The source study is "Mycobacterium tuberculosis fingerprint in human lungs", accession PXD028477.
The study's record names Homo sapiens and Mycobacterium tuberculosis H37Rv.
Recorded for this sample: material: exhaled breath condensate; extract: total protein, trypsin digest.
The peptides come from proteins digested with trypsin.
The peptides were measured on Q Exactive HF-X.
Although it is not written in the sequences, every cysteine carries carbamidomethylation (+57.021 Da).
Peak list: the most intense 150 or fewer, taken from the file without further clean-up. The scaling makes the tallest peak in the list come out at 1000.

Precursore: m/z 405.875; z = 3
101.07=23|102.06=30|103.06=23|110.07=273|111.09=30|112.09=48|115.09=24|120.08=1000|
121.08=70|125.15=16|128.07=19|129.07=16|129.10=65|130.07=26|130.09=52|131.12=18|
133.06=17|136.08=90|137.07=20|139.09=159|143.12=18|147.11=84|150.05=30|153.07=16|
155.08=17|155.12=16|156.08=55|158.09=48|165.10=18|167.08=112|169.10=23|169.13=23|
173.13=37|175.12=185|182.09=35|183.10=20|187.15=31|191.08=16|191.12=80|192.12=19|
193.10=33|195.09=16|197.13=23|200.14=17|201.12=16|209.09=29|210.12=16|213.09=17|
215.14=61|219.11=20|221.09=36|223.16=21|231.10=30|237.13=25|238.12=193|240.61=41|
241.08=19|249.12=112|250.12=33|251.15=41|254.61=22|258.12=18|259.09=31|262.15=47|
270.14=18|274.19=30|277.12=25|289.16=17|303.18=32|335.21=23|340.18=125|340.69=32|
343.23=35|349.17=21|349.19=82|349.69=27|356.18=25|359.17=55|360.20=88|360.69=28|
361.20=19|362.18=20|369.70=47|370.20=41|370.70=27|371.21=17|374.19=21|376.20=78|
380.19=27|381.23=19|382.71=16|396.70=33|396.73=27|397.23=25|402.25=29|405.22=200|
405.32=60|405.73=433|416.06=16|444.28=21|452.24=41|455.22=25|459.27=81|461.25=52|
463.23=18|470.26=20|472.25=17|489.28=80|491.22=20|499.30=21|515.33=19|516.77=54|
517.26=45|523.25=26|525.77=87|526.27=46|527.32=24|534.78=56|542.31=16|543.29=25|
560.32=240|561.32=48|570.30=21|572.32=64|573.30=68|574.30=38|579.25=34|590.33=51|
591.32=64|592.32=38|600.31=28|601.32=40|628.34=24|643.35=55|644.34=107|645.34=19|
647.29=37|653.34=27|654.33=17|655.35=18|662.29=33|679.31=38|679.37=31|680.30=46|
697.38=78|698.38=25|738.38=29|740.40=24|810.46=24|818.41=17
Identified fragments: y1 +R (175.12); y2 +N (289.16); y3 +A (360.20); y4 +V (459.27); y5 +T (560.32); y6 +H (697.38); y6^2+ (349.19); y7 +L (810.46); y8^2+ +E (470.26); y9^2+ +E (534.78); b2 +FE (277.12); y1-NH3 (158.09); y5-H2O (542.31); y5-NH3 (543.29); y6-H2O (679.37); y6-H2O^2+ (340.18); y7-H2O^2+ (396.73); y8-H2O^2+ (461.25); y9-H2O^2+ (525.77); a2 (249.12); internal TV-CO (173.13); internal TV (201.12); internal LH-CO (223.16); internal EE-CO (231.10); internal EE-H2O (241.08); internal LH (251.15); internal EE (259.09); internal ELH-H2O (362.18); internal ELH (380.19); E immonium (102.06); H immonium (110.07); R-NH3 immonium (112.09); F immonium (120.08); F immonium 13C (121.08); y6-H2O^2+ 13C (340.69); y6^2+ 13C (349.69); y3 13C (361.20); y7-H2O^2+ 13C (397.23); y9-H2O^2+ 13C (526.27); y5 13C (561.32); y6 13C (698.38)
Call: FEELHTVANR
Probability correct: 99%
PTMs: none | Calculated mass: 1214.6044 Da | Explained intensity: 42% | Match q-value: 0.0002 | Organism: Mycobacterium tuberculosis | Precursor neutral mass: 1214.603 Da